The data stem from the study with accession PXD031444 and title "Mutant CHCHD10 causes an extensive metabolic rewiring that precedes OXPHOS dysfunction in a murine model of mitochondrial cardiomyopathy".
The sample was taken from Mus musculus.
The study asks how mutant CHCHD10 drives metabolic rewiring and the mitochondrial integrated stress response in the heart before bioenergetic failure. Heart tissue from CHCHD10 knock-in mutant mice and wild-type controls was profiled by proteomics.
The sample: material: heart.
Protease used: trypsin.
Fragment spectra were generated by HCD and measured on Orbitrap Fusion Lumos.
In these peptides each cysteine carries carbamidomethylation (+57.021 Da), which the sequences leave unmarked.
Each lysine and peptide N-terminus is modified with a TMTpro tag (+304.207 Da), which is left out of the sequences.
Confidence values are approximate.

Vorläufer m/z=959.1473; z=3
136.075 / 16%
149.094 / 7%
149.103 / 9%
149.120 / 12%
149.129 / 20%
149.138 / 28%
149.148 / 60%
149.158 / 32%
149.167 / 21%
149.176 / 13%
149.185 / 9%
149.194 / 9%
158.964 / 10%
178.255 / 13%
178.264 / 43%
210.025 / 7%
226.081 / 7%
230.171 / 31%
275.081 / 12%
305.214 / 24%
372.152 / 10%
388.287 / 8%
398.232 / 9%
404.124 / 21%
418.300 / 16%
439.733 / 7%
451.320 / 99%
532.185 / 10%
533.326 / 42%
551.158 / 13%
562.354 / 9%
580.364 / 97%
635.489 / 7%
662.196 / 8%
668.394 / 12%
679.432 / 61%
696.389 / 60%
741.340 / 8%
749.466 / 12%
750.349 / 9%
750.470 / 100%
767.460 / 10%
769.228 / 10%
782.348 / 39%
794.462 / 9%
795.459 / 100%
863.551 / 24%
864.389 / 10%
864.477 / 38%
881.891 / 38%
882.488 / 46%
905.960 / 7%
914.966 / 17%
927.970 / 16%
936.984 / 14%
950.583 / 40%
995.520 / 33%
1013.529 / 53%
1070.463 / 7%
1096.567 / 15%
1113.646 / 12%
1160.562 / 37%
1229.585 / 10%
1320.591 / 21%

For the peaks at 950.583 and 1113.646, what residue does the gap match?
Delta = 163.063; match: tyrosine (Y) (residue mass 163.063).

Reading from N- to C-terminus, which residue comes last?
Lysine (K).

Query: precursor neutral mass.
2874.420 Da, calculated as (m/z − 1.00728) × 3.

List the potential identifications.
LDYVSMM(+15.99)CNEQAYSIAVEK
Estimated confidence: 0.99

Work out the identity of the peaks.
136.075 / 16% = imm Y
149.094 / 7% = ?
149.103 / 9% = ?
149.120 / 12% = ?
149.129 / 20% = ?
149.138 / 28% = ?
149.148 / 60% = ?
149.158 / 32% = ?
149.167 / 21% = ?
149.176 / 13% = ?
149.185 / 9% = ?
149.194 / 9% = ?
158.964 / 10% = ?
178.255 / 13% = ?
178.264 / 43% = ?
210.025 / 7% = ?
226.081 / 7% = ?
230.171 / 31% = ?
275.081 / 12% = internal-CN
305.214 / 24% = cleaved tag
372.152 / 10% = internal-NEQ
388.287 / 8% = ?
398.232 / 9% = ?
404.124 / 21% = internal-CNE
418.300 / 16% = b1
439.733 / 7% = ?
451.320 / 99% = y1
532.185 / 10% = internal-CNEQ
533.326 / 42% = b2
551.158 / 13% = internal-M(+15.99)CNE
562.354 / 9% = y2-H2O
580.364 / 97% = y2
635.489 / 7% = ?
662.196 / 8% = ?
668.394 / 12% = a3
679.432 / 61% = y3
696.389 / 60% = b3
741.340 / 8% = ?
749.466 / 12% = ?
750.349 / 9% = ?
750.470 / 100% = y4
767.460 / 10% = a4
769.228 / 10% = ?
782.348 / 39% = ?
794.462 / 9% = ?
795.459 / 100% = b4
863.551 / 24% = y5
864.389 / 10% = ?
864.477 / 38% = b5-H2O
881.891 / 38% = ?
882.488 / 46% = b5
905.960 / 7% = ?
914.966 / 17% = ?
927.970 / 16% = ?
936.984 / 14% = ?
950.583 / 40% = y6
995.520 / 33% = b6-H2O
1013.529 / 53% = b6
1070.463 / 7% = ?
1096.567 / 15% = b7-CH4SO
1113.646 / 12% = y7
1160.562 / 37% = b7
1229.585 / 10% = ?
1320.591 / 21% = b8

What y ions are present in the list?
y1, y2, y3, y4, y5, y6 and y7.

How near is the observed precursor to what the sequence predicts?
By calculation the m/z is 959.1439, which means an error of +3.5 ppm.

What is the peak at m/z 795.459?
The peak at m/z 795.459 comes from b4, that is, the first 4 residues (LDYV), charge 1+.

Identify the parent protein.
NADH dehydrogenase [ubiquinone] iron-sulfur protein 2, mitochondrial (Ndufs2, Q91WD5), residues 139 to 157.